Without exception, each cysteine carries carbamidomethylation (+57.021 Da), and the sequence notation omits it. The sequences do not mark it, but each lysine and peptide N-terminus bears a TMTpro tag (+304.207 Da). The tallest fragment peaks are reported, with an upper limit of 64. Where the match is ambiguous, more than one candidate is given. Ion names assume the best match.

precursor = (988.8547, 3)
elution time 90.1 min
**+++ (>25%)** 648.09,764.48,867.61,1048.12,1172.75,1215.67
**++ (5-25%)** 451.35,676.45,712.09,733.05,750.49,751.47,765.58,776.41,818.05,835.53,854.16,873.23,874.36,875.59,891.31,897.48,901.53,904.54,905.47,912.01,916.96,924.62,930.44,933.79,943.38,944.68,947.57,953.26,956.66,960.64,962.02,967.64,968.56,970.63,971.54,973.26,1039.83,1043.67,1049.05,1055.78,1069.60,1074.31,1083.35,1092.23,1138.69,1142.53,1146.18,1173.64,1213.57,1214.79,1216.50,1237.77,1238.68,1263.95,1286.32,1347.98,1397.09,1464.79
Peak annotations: 451.35 is y1 +K, 764.48 is y4 +PSE, 835.53 is y5 +A, 1142.53 is y7 +M[Oxidation]C, 1213.57 is y8 +A, 970.63 is y16^2, 897.48 is b5, 968.56 is b6 +A, 1138.69 is b8 +GI, 1237.77 is b9 +V, 676.45 is b11^2 +GG, 1464.79 is b12 +L, 733.05 is b12^2, 776.41 is b13^2 +S, 912.01 is b16^2 +TVA, 818.05 is b14-18^2, 867.61 is b15-18^2, 1092.23 is b19-18^2, 648.09 is b10^2 or y9-18^2, 765.58 is y4 isotope, 1238.68 is b9 isotope
Rank 1: AAWYTAGIVGGLSTVAM[Oxidation]CAPSEK - 0.99
Molecular formula: C119[13C]14H212N28[15N]4O39S2; Monoisotopic mass: 2963.5382 Da; Precursor error: +1.4 ppm; Explained intensity: 34%; Backbone bonds with an ion: 13 of 22; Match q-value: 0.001; Protein match: Growth hormone-inducible transmembrane protein (GHITM, Q9H3K2); Protein positions: 218-240; Precursor neutral mass: 2963.542 Da; Order taken from the database: A1-T5, T14-V15, M17-C18, P20-E22

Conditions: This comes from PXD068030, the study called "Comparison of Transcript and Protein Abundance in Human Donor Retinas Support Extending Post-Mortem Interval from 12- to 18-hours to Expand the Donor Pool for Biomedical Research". Sample: Homo sapiens. Enzymatic digestion was performed using trypsin. Spectra from Orbitrap Eclipse, fragmentation method CID. Expect fragment mass errors of up to 0.5 m/z.